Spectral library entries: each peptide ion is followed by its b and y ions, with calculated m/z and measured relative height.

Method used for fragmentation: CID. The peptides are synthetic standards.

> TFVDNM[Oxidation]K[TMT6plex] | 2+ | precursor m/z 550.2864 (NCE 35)
#1 426.228 100% [y5++]
#2 752.381 93% [y4]
#3 376.276 79% [y1]
#4 249.123 53% [b2]
#5 851.449 40% [y5]
#6 637.354 38% [y3]
#7 523.311 36% [y2]
#8 348.192 17% [b3]
#9 463.219 17% [b4]
#10 499.763 12% [y6++]
#11 724.297 8% [b6]
#12 577.262 6% [b5]

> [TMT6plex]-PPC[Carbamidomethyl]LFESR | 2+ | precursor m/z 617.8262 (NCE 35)
#1 973.501 100% [b6]
#2 262.151 62% [y2]
#3 908.429 26% [y7]
#4 697.390 23% [b4]
#5 844.459 22% [b5]
#6 1060.533 16% [b7]
#7 584.306 7% [b3]
#8 454.718 3% [y7++]
#9 538.262 3% [y4]
#10 651.346 3% [y5]
#11 175.119 2% [y1]
#12 811.377 2% [y6]
#13 327.223 1% [b1]
#14 391.194 1% [y3]

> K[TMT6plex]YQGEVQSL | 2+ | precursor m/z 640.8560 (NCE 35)
#1 575.304 100% [y5]
#2 531.793 81% [b7++]
#3 934.520 48% [b6]
#4 467.763 24% [b6++]
#5 835.451 24% [b5]
#6 347.193 12% [y3]
#7 521.328 12% [b2]
#8 649.387 10% [b3]
#9 1062.578 8% [b7]
#10 760.384 7% [y7]
#11 418.229 6% [b5++]
#12 446.261 6% [y4]
#13 706.409 3% [b4]
#14 219.134 2% [y2]

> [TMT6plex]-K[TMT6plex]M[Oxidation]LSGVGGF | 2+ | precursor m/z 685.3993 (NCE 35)
#1 545.838 100% [b6++]
#2 574.349 64% [b7++]
#3 602.860 58% [b8++]
#4 496.304 27% [b5++]
#5 467.793 19% [b4++]
#6 587.428 14% [b1]
#7 436.219 11% [y5]
#8 934.580 7% [b4]
#9 280.129 6% [y3]
#10 523.251 6% [y6]
#11 783.371 6% [y8]
#12 847.548 6% [b3]
#13 991.601 5% [b5]
#14 734.464 4% [b2]
#15 1090.669 4% [b6]
#16 1147.691 4% [b7]
#17 379.198 3% [y4]
#18 636.335 2% [y7]

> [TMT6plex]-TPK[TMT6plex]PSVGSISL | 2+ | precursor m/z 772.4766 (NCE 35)
#1 706.929 100% [b10++]
#2 606.871 77% [b8++]
#3 663.413 75% [b9++]
#4 607.371 59% [y10++]
#5 1213.735 49% [y10]
#6 331.218 23% [b1]
#7 785.529 20% [b3]
#8 534.845 17% [b6++]
#9 759.425 17% [y8]
#10 563.355 13% [b7++]
#11 485.310 12% [b5++]
#12 1068.682 5% [b6]
#13 332.218 4% [y3]
#14 476.271 3% [y5]
#15 882.581 3% [b4]
#16 969.613 3% [b5]
#17 1212.735 3% [b8]
#18 575.340 2% [y6]
#19 1125.703 2% [b7]
#20 428.271 1% [b2]
#21 1116.683 1% [y9]
#22 1325.819 1% [b9]

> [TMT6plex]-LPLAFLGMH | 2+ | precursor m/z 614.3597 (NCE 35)
#1 885.465 100% [y8]
#2 344.139 70% [y3]
#3 343.254 69% [b1]
#4 1072.643 56% [b8]
#5 771.497 47% [b5]
#6 941.602 45% [b7]
#7 884.581 38% [b6]
#8 443.236 37% [y8++]
#9 457.223 37% [y4]
#10 624.428 32% [b4]
#11 604.291 20% [y5]
#12 287.117 18% [y2]
#13 553.391 18% [b3]
#14 394.710 11% [y7++]
#15 440.307 5% [b2]
#16 675.328 5% [y6]
#17 229.115 4% [y4++]
#18 302.649 2% [y5++]
#19 788.412 2% [y7]

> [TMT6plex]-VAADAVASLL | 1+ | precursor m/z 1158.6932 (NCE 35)
#1 586.340 100% [b4]
#2 756.445 89% [b6]
#3 827.482 73% [b7]
#4 657.377 64% [b5]
#5 914.514 44% [b8]
#6 471.313 12% [b3]
#7 1027.599 12% [b9]
#8 400.276 11% [b2]
#9 329.239 5% [b1]

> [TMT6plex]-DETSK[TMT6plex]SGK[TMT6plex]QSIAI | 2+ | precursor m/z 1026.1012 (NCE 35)
#1 925.035 100% [b11++]
#2 854.006 84% [y12++]
#3 960.554 75% [b12++]
#4 868.493 66% [b10++]
#5 824.977 42% [b9++]
#6 760.948 20% [b8++]
#7 789.485 12% [y11++]
#8 945.593 10% [y7]
#9 345.197 9% [b1]
#10 738.961 9% [y10++]
#11 1707.005 7% [y12]
#12 474.240 5% [b2]
#13 1106.609 5% [b6]
#14 1577.963 5% [y11]
#15 575.287 4% [b3]
#16 1032.625 4% [y8]
#17 1476.915 4% [y10]
#18 888.572 3% [y6]
#19 1163.631 3% [b7]
#20 1389.883 3% [y9]
#21 1520.889 2% [b8]
#22 531.314 1% [y5]
#23 662.319 1% [b4]
#24 695.445 1% [y9++]

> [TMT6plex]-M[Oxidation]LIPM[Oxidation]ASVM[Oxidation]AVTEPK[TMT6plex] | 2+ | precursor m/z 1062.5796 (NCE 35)
#1 603.374 100% [b3]
#2 1521.785 92% [y12]
#3 473.328 83% [y2]
#4 1522.788 58% [b12]
#5 490.290 25% [b2]
#6 703.419 25% [y4]
#7 377.206 17% [b1]
#8 602.371 17% [y3]
#9 1651.831 17% [b13]
#10 376.276 8% [y1]
#11 802.487 8% [y5]
#12 873.524 8% [y6]
#13 1020.560 8% [y7]
#14 1421.740 8% [b11]

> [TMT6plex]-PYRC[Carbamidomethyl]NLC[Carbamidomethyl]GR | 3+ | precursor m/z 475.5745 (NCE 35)
#1 460.734 100% [b5++]
#2 625.802 83% [b8++]
#3 392.171 58% [y3]
#4 597.292 50% [b7++]
#5 490.286 42% [b2]
#6 505.255 42% [y4]
#7 517.276 33% [b6++]
#8 619.298 33% [y5]
#9 175.119 25% [y1]
#10 323.697 25% [b3++]
#11 779.329 25% [y6]
#12 232.140 17% [y2]
#13 390.168 17% [y6++]
#14 403.713 17% [b4++]
#15 468.219 17% [y7++]
#16 549.750 17% [y8++]

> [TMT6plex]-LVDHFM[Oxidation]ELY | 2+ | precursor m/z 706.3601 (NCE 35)
#1 615.823 100% [b8++]
#2 559.281 81% [b7++]
#3 494.760 15% [b6++]
#4 841.477 7% [b5]
#5 694.409 6% [b4]
#6 557.350 5% [b3]
#7 421.242 4% [b5++]
#8 347.708 2% [b4++]
#9 855.371 2% [y6]
#10 988.512 2% [b6]
#11 424.208 1% [y3]
#12 442.323 1% [b2]
#13 485.702 1% [y7++]
#14 571.243 1% [y4]